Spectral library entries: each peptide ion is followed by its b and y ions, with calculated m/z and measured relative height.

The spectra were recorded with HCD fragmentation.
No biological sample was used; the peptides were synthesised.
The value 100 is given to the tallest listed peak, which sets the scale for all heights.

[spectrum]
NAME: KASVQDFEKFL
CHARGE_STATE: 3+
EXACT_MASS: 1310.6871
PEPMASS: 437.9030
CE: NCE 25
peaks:
[132.102,64%] = y1; [200.139,13%] = b2; [257.653,26%] = b5(2+); [279.170,11%] = y2
[287.171,10%] = b3; [315.166,12%] = b6(2+); [342.192,26%] = y5(2+); [386.240,100%] = b4
[399.705,3%] = y6(2+); [407.265,33%] = y3; [463.735,2%] = y7(2+); [514.298,18%] = b5
[517.269,1%] = b9(2+); [536.308,67%] = y4; [590.803,22%] = b10(2+); [629.325,79%] = b6
[683.376,36%] = y5; [776.394,5%] = b7; [798.403,50%] = y6; [905.436,7%] = b8
[1033.531,2%] = b9

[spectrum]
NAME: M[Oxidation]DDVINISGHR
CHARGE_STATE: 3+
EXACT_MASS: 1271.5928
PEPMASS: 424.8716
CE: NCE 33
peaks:
[156.593,2%] = y2(2+); [175.119,26%] = y1; [185.103,3%] = y3(2+); [228.619,7%] = y4(2+)
[263.070,13%] = b2; [285.161,2%] = y5(2+); [312.178,5%] = y2; [342.183,2%] = y6(2+)
[369.199,39%] = y3; [378.097,30%] = b3; [398.725,1%] = y7(2+); [456.231,100%] = y4
[477.165,29%] = b4; [569.315,21%] = y5; [590.249,6%] = b5; [683.358,22%] = y6
[704.292,3%] = b6; [796.442,4%] = y7

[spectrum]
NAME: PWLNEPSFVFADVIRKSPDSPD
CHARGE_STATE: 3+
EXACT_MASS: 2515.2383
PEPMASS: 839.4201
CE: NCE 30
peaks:
[231.098,43%] = y2; [284.139,100%] = b2; [318.130,12%] = y3; [397.223,21%] = b3
[511.266,9%] = b4; [530.209,19%] = y5; [557.299,5%] = y10(2+); [617.241,6%] = y6
[640.309,21%] = b5; [650.331,2%] = y12(2+); [723.865,8%] = y13(2+); [745.336,3%] = y7
[773.399,9%] = y14(2+); [846.933,3%] = y15(2+); [890.449,5%] = y16(2+); [901.437,4%] = y8
[938.976,80%] = y17(2+); [950.509,3%] = b16(2+); [971.462,3%] = b8; [994.025,3%] = b17(2+)
[1003.497,14%] = y18(2+); [1014.521,6%] = y9; [1060.518,31%] = y19(2+); [1070.531,4%] = b9
[1100.065,3%] = b19(2+); [1113.590,7%] = y10; [1117.060,38%] = y20(2+); [1143.581,4%] = b20(2+)
[1210.100,6%] = y21(2+); [1228.617,6%] = y11; [1299.654,9%] = y12; [1446.722,13%] = y13
[1545.791,2%] = y14; [1876.944,2%] = y17

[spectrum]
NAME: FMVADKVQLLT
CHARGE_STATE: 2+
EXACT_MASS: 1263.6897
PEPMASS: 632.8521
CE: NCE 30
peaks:
[120.066,28%] = y1; [233.150,26%] = y2; [279.116,100%] = b2; [378.185,21%] = b3
[449.222,5%] = b4; [460.239,9%] = b8(2+); [474.292,5%] = y4; [564.249,7%] = b5
[692.344,5%] = b6; [701.456,2%] = y6; [791.412,7%] = b7; [816.483,9%] = y7
[887.520,23%] = y8; [919.471,23%] = b8; [986.588,26%] = y9; [1032.555,33%] = b9
[1117.629,2%] = y10

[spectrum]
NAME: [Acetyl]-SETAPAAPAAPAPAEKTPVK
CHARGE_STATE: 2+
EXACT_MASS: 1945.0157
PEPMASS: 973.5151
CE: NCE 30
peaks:
[130.050,3%] = b1; [147.113,4%] = y1; [259.092,4%] = b2; [343.234,20%] = y3
[360.140,32%] = b3; [431.177,58%] = b4; [444.282,6%] = y4; [519.303,4%] = y10(2+)
[528.230,10%] = b5; [554.822,4%] = y11(2+); [572.377,6%] = y5; [599.267,11%] = b6
[638.867,31%] = y13(2+); [670.304,12%] = b7; [674.385,10%] = y14(2+); [701.419,3%] = y6
[758.430,55%] = y16(2+); [793.949,7%] = y17(2+); [844.473,2%] = y18(2+); [869.509,24%] = y8
[940.546,3%] = y9; [1037.599,59%] = y10; [1108.636,12%] = y11; [1179.673,4%] = y12
[1276.726,100%] = y13; [1347.763,9%] = y14; [1418.800,5%] = y15; [1515.853,35%] = y16
[1586.890,2%] = y17

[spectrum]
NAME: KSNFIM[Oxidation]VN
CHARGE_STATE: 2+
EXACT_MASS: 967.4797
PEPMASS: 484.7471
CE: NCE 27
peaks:
[133.061,100%] = y1; [216.134,2%] = b2; [232.129,35%] = y2; [295.668,13%] = b5(2+)
[330.177,3%] = b3; [369.186,58%] = b6(2+); [379.165,17%] = y3; [418.720,2%] = b7(2+)
[477.246,12%] = b4; [492.249,4%] = y4; [590.330,37%] = b5; [737.365,55%] = b6
[836.433,42%] = b7